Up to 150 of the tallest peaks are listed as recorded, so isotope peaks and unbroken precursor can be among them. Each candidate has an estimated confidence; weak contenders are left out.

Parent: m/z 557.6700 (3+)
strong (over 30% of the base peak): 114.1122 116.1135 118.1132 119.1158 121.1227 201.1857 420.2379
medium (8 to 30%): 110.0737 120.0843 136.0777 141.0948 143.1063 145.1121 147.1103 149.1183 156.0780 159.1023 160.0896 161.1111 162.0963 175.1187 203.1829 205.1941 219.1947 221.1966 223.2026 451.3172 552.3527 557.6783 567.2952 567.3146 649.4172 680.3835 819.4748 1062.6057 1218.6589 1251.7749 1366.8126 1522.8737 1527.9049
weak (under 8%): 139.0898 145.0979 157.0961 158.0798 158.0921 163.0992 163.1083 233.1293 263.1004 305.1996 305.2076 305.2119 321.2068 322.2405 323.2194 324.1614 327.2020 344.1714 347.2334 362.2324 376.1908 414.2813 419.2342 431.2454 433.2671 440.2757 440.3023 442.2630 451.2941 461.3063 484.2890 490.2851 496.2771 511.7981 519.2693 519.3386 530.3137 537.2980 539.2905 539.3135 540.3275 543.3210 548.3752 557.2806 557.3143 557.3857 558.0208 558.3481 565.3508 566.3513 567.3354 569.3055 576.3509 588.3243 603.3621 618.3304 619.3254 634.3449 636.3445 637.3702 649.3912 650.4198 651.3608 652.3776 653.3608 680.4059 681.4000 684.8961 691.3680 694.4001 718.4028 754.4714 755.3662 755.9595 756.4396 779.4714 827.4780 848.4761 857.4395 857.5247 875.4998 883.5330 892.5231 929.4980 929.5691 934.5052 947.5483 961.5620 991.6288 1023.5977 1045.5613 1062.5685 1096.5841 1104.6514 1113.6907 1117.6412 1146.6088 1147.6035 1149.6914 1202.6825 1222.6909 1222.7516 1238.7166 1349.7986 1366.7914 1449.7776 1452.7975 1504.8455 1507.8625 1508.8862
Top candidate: [iTRAQ8plex]-DFIVSRPTK[iTRAQ8plex], probability 95%
Monoisotopic mass: 1669.9977 Da
Explained intensity: 36%
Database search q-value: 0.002
Protein: 2'-5' oligoadenylate synthase (OAS3, A0ABI7XW00)
Neutral mass: 1669.988 Da
Ions assigned: 451.3172 y1, 649.4172 y3, 991.6288 y6, 1251.7749 y8, 420.2379 b1, 567.3146 b2, 680.3835 b3, 779.4714 b4, 511.7981 b6++, 848.4761 b5-H2O, 1202.6825 b8-H2O, 539.3135 a2, 305.2119 whole tag, 114.1122 tag reporter, 116.1135 tag reporter, 118.1132 tag reporter, 119.1158 tag reporter, 121.1227 tag reporter, 650.4198 y3 M+1

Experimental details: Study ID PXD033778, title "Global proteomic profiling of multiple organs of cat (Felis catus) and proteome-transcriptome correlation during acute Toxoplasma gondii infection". The sample comes from Felis catus. The sample: time: 7 days post-infection. The protease used was trypsin. Instrument: TripleTOF 5600.